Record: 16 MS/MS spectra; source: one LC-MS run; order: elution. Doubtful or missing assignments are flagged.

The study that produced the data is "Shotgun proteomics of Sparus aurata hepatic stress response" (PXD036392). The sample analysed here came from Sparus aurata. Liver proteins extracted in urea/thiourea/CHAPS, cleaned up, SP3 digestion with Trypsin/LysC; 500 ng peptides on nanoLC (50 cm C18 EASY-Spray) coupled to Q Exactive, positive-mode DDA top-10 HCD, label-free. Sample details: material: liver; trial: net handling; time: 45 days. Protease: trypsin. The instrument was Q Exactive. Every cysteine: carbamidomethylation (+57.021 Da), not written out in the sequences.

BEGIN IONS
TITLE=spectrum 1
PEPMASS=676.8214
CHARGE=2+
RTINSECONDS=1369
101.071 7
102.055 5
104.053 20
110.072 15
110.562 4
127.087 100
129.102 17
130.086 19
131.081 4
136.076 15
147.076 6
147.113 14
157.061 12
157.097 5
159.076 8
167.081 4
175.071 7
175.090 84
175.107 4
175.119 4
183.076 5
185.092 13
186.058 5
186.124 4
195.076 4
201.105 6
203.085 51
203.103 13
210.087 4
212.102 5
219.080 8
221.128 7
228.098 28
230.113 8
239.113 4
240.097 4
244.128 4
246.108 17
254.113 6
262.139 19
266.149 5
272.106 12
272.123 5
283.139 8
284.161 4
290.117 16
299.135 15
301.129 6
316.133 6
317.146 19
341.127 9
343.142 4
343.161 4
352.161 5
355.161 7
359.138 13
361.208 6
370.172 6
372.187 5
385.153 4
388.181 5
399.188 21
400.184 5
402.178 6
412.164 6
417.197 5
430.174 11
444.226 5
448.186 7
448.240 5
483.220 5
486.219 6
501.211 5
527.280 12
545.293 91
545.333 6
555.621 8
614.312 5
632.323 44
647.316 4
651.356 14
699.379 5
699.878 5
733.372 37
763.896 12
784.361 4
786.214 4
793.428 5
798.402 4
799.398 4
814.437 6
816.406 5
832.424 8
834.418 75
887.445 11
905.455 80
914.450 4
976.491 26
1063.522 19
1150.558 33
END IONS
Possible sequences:
1) AMSSAATTSPSVDK: 0.99
Mass error: -0.5 ppm | Share of listed intensity explained: 70% | Measured neutral mass: 1351.628 Da
Peak assignments: 545.293 [y5], 175.090 [a2], 905.455 [y9], 834.418 [y8], 203.085 [b2], 632.323 [y6], 733.372 [y7], 1150.558 [y12], 228.098 [internal-SSA-H2O], 976.491 [y10], 399.188 [internal-PSVD], 104.053 [immonium M], 317.146 [internal-SSAA], 262.139 [y2], 1063.522 [y11], 130.086 [y1-NH3], 129.102 [y1-H2O], 246.108 [internal-SSA], 290.117 [b3], 147.113 [y1], 359.138 [b4-H2O], 203.103 [internal-TT], 185.092 [internal-SP], 157.061 [internal-SS-H2O], 272.106 [b3-H2O], 527.280 [y5-H2O], 430.174 [b5-H2O], 887.445 [y9-H2O], 219.080 [internal-MS], 159.076 [internal-SA], 230.113 [internal-SAA], 175.071 [internal-SS], 448.186 [b5], 361.208 [y3], 147.076 [internal-SS-CO], 254.113 [internal-SPS-H2O], 212.102 [internal-SAA-H2O], 272.123 [internal-SPS], 266.149 [internal-PSV-H2O], 444.226 [y9-H2O++], 448.240 [y4], 157.097 [internal-SP-CO], 614.312 [y6-H2O], 816.406 [y8-H2O], 501.211 [b6-H2O], 244.128 [y2-H2O], 167.081 [internal-SP-H2O], 175.107 [internal-TT-CO], 284.161 [internal-PSV], 131.081 [internal-SA-CO]

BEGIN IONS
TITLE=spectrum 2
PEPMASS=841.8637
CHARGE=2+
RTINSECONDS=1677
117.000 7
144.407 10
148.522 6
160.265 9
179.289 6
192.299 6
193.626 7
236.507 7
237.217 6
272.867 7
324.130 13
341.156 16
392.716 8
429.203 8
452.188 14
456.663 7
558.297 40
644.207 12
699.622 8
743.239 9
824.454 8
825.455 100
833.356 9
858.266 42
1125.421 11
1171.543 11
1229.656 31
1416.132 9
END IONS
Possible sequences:
1) DSGDHCADPGIPAGASR: 0.90
Mass error: +0.8 ppm | Share of listed intensity explained: 50% | Measured neutral mass: 1681.713 Da
Peak assignments: 825.455 [y9], 858.266 [b8], 558.297 [y6], 1125.421 [b11], 1171.543 [y12], 743.239 [b7]

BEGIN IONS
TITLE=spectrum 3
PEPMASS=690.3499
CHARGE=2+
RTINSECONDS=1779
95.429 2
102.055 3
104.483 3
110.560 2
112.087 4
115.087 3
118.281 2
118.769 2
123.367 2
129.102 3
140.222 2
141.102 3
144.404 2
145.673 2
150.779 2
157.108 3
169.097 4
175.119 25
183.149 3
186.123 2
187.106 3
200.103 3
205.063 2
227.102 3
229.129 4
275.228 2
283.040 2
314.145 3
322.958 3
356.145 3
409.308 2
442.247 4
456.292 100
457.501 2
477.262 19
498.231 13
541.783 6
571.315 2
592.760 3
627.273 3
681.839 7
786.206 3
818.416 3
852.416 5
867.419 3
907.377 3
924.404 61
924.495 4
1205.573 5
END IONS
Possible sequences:
1) APEEPREDPLAR: 0.99
Mass error: +0.8 ppm | Share of listed intensity explained: 76% | Measured neutral mass: 1378.685 Da
Peak assignments: 456.292 [y4], 924.404 [b8], 175.119 [y1], 477.262 [y8++], 498.231 [internal-PRED], 681.839 [p-NH3++], 541.783 [y9++], 1205.573 [b11], 112.087 [immonium R-NH3], 169.097 [b2], 229.129 [y2-NH3], 227.102 [internal-PE], 907.377 [b8-NH3], 141.102 [a2], 356.145 [internal-PEE], 157.108 [y1-H2O], 102.055 [immonium E], 571.315 [y5]

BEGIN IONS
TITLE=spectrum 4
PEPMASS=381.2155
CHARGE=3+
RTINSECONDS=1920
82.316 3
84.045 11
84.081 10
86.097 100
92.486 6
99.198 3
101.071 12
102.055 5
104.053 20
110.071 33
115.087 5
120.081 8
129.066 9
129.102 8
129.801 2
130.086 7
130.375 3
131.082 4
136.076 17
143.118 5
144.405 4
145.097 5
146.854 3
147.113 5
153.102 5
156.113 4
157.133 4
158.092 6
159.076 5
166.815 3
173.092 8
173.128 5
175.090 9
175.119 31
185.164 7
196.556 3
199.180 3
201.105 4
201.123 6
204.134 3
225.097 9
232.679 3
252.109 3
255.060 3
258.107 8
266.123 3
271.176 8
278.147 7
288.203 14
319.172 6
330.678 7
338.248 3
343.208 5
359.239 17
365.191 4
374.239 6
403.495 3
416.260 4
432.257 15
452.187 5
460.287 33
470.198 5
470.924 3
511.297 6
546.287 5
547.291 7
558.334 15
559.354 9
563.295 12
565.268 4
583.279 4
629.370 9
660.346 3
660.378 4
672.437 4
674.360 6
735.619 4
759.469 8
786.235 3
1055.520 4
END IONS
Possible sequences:
1) TGSHSLVTALR: 0.99
Mass error: -0.4 ppm | Share of listed intensity explained: 48% | Measured neutral mass: 1140.625 Da
Peak assignments: 86.097 [immonium L/I], 110.071 [immonium H], 460.287 [y4], 175.119 [y1], 359.239 [y3], 288.203 [y2], 225.097 [internal-SH], 559.354 [y5], 759.469 [y7], 173.092 [internal-TA], 271.176 [y2-NH3], 201.123 [internal-SL], 158.092 [y1-NH3], 470.198 [b5], 145.097 [internal-TA-CO], 173.128 [internal-SL-CO], 159.076 [b2], 452.187 [b5-H2O], 131.082 [a2], 565.268 [b6-H2O], 583.279 [b6], 672.437 [y6]

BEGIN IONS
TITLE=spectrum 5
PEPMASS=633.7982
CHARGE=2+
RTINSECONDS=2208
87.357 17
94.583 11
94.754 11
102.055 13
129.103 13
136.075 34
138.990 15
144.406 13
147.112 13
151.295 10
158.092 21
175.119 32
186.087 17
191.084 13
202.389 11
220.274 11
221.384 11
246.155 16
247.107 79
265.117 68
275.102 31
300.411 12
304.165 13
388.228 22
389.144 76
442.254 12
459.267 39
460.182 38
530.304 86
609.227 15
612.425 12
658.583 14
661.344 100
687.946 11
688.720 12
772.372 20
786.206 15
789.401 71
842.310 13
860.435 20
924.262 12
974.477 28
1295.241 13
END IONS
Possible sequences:
1) EYNAQMAAAAAR: 0.99
Mass error: -0.3 ppm | Share of listed intensity explained: 66% | Measured neutral mass: 1265.582 Da
Peak assignments: 661.344 [y7], 530.304 [y6], 389.144 [b3-H2O], 789.401 [y8], 265.117 [a2], 459.267 [y5], 460.182 [b4-H2O], 136.075 [immonium Y], 175.119 [y1], 275.102 [b2-H2O], 974.477 [y10], 388.228 [y4], 158.092 [y1-NH3], 772.372 [y8-NH3], 860.435 [y9], 186.087 [internal-NA], 246.155 [y2], 102.055 [a1]

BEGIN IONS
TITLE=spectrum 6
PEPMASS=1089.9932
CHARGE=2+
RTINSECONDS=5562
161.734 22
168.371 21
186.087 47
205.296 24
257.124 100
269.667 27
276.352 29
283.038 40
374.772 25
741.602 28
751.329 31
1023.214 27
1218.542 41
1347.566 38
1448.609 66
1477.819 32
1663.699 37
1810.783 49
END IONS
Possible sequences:
1) GQALFDVTEGCHLSCLDEK: 0.90
Mass error: -0.1 ppm | Share of listed intensity explained: 41% | Measured neutral mass: 2177.972 Da
Peak assignments: 257.124 [b3], 1448.609 [y12], 186.087 [b2], 1347.566 [y11], 751.329 [y6]

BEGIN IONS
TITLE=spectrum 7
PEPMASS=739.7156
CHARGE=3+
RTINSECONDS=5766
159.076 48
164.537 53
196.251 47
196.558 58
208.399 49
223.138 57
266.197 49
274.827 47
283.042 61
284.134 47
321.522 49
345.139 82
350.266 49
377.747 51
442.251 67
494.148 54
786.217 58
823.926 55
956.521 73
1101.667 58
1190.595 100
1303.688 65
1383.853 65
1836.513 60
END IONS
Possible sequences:
1) SADAVVIGGGSLGCQTIYHLAK: 0.60
Measured neutral mass: 2216.125 Da
Peak assignments: 1190.595 [y10], 345.139 [b4], 956.521 [y8-NH3], 1303.688 [y11], 159.076 [b2]

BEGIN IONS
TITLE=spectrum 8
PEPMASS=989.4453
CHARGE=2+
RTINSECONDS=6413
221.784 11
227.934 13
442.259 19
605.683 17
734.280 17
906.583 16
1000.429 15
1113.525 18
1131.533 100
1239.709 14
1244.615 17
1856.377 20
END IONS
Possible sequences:
1) SCSNGDILPGYTDVETHI: 0.60
Measured neutral mass: 1976.876 Da
Peak assignments: 1131.533 [y10], 1113.525 [y10-H2O], 734.280 [b7], 1244.615 [y11]

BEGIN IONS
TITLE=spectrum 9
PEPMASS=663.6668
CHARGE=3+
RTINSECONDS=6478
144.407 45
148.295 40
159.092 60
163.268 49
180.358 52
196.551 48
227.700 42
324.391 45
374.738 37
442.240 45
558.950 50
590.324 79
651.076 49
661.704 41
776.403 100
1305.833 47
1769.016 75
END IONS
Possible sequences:
1) TPVISVVGNDACWSQISR: 0.60
Measured neutral mass: 1987.979 Da
Peak assignments: 776.403 [y6], 590.324 [y5], 159.092 [immonium W]

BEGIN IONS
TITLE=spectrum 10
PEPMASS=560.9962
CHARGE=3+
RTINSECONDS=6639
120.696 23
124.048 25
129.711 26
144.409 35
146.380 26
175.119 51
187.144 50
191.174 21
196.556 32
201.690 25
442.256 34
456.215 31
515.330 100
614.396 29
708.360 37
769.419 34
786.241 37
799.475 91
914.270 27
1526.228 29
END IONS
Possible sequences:
1) TLQQANLLNAVIVQR: 0.90
Mass error: -0.9 ppm | Share of listed intensity explained: 47% | Measured neutral mass: 1679.967 Da
Peak assignments: 515.330 [y4], 799.475 [y7], 175.119 [y1], 187.144 [a2], 769.419 [b7], 614.396 [y5]

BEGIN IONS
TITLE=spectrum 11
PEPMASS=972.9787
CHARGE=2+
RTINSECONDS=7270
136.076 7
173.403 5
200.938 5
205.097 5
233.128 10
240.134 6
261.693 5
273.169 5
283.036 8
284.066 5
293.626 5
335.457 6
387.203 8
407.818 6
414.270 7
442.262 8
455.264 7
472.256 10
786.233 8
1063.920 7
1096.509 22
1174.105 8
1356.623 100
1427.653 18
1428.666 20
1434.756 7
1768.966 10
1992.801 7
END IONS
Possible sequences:
1) FGVTLAPYPYEICATSR: 0.90
Mass error: -1.2 ppm | Share of listed intensity explained: 55% | Measured neutral mass: 1943.943 Da
Peak assignments: 1356.623 [y11], 1096.509 [y9], 1428.666 [y12 13C], 1427.653 [y12], 387.203 [b4-H2O], 136.076 [immonium Y], 205.097 [b2]

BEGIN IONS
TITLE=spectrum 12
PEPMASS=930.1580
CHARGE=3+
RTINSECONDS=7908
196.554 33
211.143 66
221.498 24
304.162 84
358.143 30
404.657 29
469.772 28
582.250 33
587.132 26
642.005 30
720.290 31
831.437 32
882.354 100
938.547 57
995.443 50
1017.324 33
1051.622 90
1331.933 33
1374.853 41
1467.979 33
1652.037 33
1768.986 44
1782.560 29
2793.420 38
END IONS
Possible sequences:
1) VLSRPLASNLPLLYQQLGQDYDER: 0.90
Mass error: -1.2 ppm | Share of listed intensity explained: 56% | Measured neutral mass: 2787.452 Da
Peak assignments: 882.354 [y7], 1051.622 [b10], 304.162 [y2], 211.143 [internal-PL], 938.547 [b9], 995.443 [y8], 1374.853 [b13], 582.250 [y4], 404.657 [y6-NH3++], 469.772 [b9++]

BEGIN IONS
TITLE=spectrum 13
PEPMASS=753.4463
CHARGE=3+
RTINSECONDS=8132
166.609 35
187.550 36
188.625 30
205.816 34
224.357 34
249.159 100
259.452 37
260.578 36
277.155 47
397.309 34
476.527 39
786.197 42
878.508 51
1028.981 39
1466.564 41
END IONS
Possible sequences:
1) IYILDLLHPRPTPVELQIK: 0.60
Measured neutral mass: 2257.317 Da
Peak assignments: 249.159 [a2], 878.508 [y15++], 277.155 [b2]

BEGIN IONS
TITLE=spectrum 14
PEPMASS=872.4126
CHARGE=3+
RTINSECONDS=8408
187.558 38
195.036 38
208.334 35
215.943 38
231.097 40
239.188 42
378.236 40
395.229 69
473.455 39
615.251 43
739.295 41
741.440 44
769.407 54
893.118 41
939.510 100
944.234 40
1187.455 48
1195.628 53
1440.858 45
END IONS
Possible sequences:
1) TEEEAFAWNNEVQQGLSSSIFTK: 0.60
Measured neutral mass: 2614.216 Da
Peak assignments: 939.510 [y9], 395.229 [y3], 769.407 [y7], 1195.628 [y11], 231.097 [b2]

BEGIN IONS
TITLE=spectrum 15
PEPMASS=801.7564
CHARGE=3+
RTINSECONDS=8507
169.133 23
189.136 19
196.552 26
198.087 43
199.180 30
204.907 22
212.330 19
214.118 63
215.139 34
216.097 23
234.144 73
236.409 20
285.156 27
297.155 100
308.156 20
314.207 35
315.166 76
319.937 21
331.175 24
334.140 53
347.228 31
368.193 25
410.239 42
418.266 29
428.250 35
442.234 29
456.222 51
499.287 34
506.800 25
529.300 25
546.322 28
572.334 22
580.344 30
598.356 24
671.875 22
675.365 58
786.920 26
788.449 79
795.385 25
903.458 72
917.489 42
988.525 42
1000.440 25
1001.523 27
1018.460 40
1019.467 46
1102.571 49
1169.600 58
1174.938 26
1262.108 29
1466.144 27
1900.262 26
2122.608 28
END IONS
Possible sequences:
1) VNTIVAPPGGFFTNAEIEQALSK: 0.99
Mass error: -0.3 ppm | Share of listed intensity explained: 56% | Measured neutral mass: 2402.247 Da
Peak assignments: 297.155 [b3-H2O], 788.449 [y7], 315.166 [b3], 234.144 [y2], 903.458 [y17++], 214.118 [b2], 675.365 [y6], 456.222 [internal-PPGGF], 1102.571 [y10], 198.087 [internal-NT-H2O], 988.525 [y9], 410.239 [b4-H2O], 917.489 [y8], 428.250 [b4], 314.207 [internal-TIV], 215.139 [internal-TI], 347.228 [y3], 580.344 [b6-H2O], 418.266 [y4], 546.322 [y5], 529.300 [y5-NH3], 598.356 [b6], 216.097 [internal-NT]

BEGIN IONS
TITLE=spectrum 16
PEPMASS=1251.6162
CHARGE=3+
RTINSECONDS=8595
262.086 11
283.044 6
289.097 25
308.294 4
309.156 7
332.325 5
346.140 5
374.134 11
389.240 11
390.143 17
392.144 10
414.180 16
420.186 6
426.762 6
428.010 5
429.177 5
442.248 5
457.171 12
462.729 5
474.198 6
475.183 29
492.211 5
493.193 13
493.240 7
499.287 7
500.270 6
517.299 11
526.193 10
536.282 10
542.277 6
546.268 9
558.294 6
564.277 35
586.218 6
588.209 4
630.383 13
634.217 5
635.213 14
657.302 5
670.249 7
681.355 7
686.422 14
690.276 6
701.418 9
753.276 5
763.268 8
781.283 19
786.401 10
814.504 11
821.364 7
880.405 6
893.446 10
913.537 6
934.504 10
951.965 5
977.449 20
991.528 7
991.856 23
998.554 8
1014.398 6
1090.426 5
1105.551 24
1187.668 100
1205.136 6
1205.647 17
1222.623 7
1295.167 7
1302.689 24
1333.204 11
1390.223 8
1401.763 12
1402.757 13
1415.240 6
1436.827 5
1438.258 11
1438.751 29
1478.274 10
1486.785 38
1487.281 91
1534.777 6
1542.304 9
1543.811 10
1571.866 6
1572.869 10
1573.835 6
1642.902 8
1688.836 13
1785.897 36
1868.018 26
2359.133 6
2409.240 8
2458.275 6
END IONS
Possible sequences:
1) EDFTCQPPGGPSAPCGVKPQAGIVDPFELALQLEK: 0.99
Mass error: +1.1 ppm | Share of listed intensity explained: 56% | Measured neutral mass: 3751.827 Da
Peak assignments: 1187.668 [y10], 1487.281 [y29++ 13C], 1486.785 [y29++], 475.183 [b4-H2O], 1438.751 [y28++ 13C], 1868.018 [y17], 1302.689 [y11], 781.283 [b6], 390.143 [internal-TCQ], 414.180 [internal-PCGV], 635.213 [b5-H2O], 1402.757 [y12 13C], 493.193 [b4], 630.383 [y5], 1401.763 [y12], 517.299 [y4], 389.240 [y3], 814.504 [y7], 374.134 [b3-H2O], 1438.258 [y28++], 934.504 [y17++], 1478.274 [y29-NH3++], 1572.869 [y14 13C], 392.144 [b3], 1542.304 [y30-NH3++], 701.418 [y6], 763.268 [b6-H2O], 1642.902 [y15], 998.554 [y18++], 499.287 [y4-H2O], 493.240 [internal-PPGGPS], 309.156 [internal-PPGG], 1571.866 [y14], 542.277 [internal-PCGVK], 558.294 [internal-PFELA], 500.270 [y4-NH3], 1014.398 [b9-H2O], 1205.136 [y22++]